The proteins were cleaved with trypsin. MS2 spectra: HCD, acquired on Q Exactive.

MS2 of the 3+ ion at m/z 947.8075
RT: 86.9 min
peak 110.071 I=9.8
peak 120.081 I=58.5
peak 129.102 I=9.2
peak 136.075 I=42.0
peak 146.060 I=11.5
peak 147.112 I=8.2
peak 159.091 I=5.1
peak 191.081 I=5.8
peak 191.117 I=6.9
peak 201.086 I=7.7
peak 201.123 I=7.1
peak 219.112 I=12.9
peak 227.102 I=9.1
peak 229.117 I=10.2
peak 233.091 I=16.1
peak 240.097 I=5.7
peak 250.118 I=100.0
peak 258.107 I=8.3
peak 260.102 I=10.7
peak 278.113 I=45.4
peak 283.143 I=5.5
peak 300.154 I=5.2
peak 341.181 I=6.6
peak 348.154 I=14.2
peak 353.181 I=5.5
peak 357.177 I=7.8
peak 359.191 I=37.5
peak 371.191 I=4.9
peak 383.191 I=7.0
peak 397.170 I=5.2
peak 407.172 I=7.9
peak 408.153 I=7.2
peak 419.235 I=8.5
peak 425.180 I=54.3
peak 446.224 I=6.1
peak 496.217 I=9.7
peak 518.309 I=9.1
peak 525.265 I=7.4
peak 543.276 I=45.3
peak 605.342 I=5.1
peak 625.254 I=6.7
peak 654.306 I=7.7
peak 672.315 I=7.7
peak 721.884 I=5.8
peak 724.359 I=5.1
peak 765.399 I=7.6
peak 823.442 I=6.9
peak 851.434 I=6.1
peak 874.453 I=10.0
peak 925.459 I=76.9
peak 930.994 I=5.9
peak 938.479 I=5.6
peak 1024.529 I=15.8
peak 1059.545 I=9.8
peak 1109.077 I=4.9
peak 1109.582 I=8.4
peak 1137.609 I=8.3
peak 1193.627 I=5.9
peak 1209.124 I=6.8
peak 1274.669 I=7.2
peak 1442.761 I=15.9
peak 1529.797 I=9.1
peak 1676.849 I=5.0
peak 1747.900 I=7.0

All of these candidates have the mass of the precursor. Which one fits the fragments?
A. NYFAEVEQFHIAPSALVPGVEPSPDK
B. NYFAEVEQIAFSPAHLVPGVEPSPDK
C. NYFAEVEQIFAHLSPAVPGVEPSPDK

B fits best.

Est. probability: 0.99
Annotation: y1 = 147.11, y3 = 359.19, y4 = 446.22, y5 = 543.28, y6 = 672.32, y9 = 925.46, y10 = 1024.53, y11 = 1137.61, y12 = 1274.67, y14 = 1442.76, y14 2+ = 721.88, y15 = 1529.80, y15 2+ = 765.40, y16 = 1676.85, y17 = 1747.90, y17 2+ = 874.45, y18 2+ = 930.99, y20 2+ = 1059.55, y21 2+ = 1109.08, y23 2+ = 1209.12, b2 = 278.11, b3 = 425.18, b4 = 496.22, b5 = 625.25, y1-H2O = 129.10, y3-H2O = 341.18, y5-H2O = 525.27, y6-H2O = 654.31, b2-H2O = 260.10, b3-H2O = 407.17, b3-NH3 = 408.15, a2 = 250.12, FA-CO internal = 191.12, AE internal = 201.09, EV-CO internal = 201.12, FA internal = 219.11, EP internal = 227.10, EV internal = 229.12, EQ-H2O internal = 240.10, EQ internal = 258.11, AEV internal = 300.15, FAE internal = 348.15, EQI-H2O internal = 353.18, VEQ internal = 357.18, EQI internal = 371.19, PGVE internal = 383.19, PSPD internal = 397.17, PAHL internal = 419.24, PAHLV internal = 518.31, Imm-H = 110.07, Imm-F = 120.08, Imm-Y = 136.08, y21 2+ 13C = 1109.58